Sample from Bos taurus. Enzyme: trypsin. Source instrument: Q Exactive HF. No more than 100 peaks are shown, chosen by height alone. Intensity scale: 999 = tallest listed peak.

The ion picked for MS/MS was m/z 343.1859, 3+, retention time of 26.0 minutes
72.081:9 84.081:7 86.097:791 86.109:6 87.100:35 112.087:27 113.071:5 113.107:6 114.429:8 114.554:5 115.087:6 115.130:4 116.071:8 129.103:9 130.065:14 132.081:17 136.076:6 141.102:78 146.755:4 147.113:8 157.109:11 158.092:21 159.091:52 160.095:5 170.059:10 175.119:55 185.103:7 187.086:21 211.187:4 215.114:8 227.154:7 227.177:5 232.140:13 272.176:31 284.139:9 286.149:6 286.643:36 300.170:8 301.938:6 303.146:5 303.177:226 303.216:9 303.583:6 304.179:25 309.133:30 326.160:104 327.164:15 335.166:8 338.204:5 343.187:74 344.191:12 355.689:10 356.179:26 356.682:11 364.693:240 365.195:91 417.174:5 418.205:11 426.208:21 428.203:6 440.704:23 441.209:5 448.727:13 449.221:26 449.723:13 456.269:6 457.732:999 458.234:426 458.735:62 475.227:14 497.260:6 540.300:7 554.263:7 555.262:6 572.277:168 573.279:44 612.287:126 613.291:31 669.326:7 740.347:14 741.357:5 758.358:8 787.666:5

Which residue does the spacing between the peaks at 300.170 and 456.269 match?
The match is arginine (R): gap 156.099, residue mass 156.101.

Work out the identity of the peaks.
* 175.119 = y_1 +R
* 232.140 = y_2 +G
* 303.177 = y_3 +A
* 418.205 = y_4 +D
* 475.227 = y_5 +G
* 572.277 = y_6 +P
* 286.643 = y_6++
* 364.693 = y_7++ +R
* 457.732 = y_8++ +W
* 300.170 = b_2 +LW
* 456.269 = b_3 +R
* 157.109 = y_1-H2O
* 158.092 = y_1-NH3
* 215.114 = y_2-NH3
* 286.149 = y_3-NH3
* 554.263 = y_6-H2O
* 355.689 = y_7-H2O++
* 356.179 = y_7-NH3++
* 448.727 = y_8-H2O++
* 449.221 = y_8-NH3++
* 272.176 = a_2
* 343.187 = prec+++
* 426.208 = RPGD internal
* 497.260 = WRPG internal
* 86.097 = Imm-L/I
* 112.087 = Imm-R-NH3
* 159.091 = Imm-W
* 87.100 = Imm-L/I iso1
* 160.095 = Imm-W iso1
* 304.179 = y_3 iso1
* 356.682 = y_7-NH3++ iso1
* 365.195 = y_7++ iso1
* 449.723 = y_8-NH3++ iso1
* 458.234 = y_8++ iso1
* 458.735 = y_8++ iso2
* 573.279 = y_6 iso1

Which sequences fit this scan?
LWRPGDAGR
Estimated probability: 99%

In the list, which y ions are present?
y1, y2, y3, y4, y5, y6, y7 and y8.

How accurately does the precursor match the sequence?
m/z calculated: 343.1859. Resulting error: 0.0 ppm.

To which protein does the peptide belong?
Protein amnionless (AMN, F1MQD9), residues 117 to 125.

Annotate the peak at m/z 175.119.
m/z 175.119 is y_1: the last residue (R), charge 1+.